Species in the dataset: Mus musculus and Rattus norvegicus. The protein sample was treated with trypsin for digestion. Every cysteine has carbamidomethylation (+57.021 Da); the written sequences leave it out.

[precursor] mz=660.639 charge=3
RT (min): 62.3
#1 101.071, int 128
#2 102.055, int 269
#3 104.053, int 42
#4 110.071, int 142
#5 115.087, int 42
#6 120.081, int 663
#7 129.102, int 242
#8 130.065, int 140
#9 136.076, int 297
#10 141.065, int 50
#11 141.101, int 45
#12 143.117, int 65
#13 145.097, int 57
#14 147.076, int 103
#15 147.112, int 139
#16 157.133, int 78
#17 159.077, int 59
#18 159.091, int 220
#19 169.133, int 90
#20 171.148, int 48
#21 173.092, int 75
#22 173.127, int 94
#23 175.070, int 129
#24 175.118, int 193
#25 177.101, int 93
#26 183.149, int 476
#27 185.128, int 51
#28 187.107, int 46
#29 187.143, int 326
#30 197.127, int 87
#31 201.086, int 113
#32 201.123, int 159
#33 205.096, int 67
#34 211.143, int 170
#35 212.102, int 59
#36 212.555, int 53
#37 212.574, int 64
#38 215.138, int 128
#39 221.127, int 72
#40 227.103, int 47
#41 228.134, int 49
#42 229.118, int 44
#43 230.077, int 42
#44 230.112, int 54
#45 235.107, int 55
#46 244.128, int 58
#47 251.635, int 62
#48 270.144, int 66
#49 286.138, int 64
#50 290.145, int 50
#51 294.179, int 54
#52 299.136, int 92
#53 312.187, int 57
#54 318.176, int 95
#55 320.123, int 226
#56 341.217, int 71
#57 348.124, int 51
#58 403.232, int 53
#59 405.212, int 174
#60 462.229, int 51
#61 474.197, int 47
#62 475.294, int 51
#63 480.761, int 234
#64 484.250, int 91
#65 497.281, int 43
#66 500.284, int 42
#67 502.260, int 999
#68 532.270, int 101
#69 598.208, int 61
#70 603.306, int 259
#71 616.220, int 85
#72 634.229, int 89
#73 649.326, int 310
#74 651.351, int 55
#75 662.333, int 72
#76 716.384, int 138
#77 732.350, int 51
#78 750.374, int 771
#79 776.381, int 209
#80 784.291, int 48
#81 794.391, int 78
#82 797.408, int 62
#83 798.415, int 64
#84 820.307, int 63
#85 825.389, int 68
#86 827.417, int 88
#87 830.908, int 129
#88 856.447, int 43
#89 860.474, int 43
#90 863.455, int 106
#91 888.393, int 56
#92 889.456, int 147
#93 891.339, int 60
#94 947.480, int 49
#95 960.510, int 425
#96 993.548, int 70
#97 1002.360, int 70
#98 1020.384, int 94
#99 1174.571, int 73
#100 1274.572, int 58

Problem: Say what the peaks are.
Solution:
y1 147.112
y4 318.176
y5 405.212
y6 502.260
y6^2 251.635
y7 649.326
y8 750.374
y9 863.455
y10 960.510
y10^2 480.761
b2 175.070
b7 634.229
b8 820.307
b9 891.339
b10 1020.384
y1-H2O 129.102
y2-NH3 187.107
y3-NH3 244.128
y6-H2O 484.250
b7-H2O 616.220
a2 147.076
int GT-H2O 141.065
int GT 159.077
int AE-CO 173.092
int PI-CO 183.149
int IT-CO 187.143
int IT-H2O 197.127
int AE 201.086
int PI 211.143
int IT 215.138
int EP 227.103
int GDG 230.077
int PIT-H2O 294.179
int PSGG 299.136
int PIT 312.187
int GTEW 474.197
imm E 102.055
imm F 120.081
imm W 159.091

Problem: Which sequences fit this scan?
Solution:
- SSGDGTEWAEPITFPSGGGK (0.99)
Probably mixed in: FGDLLNIDDTAK, 2+, precursor 661.34. Ions: b2 205.096, b3 320.123, y6 662.333, y7 776.381, y8 889.456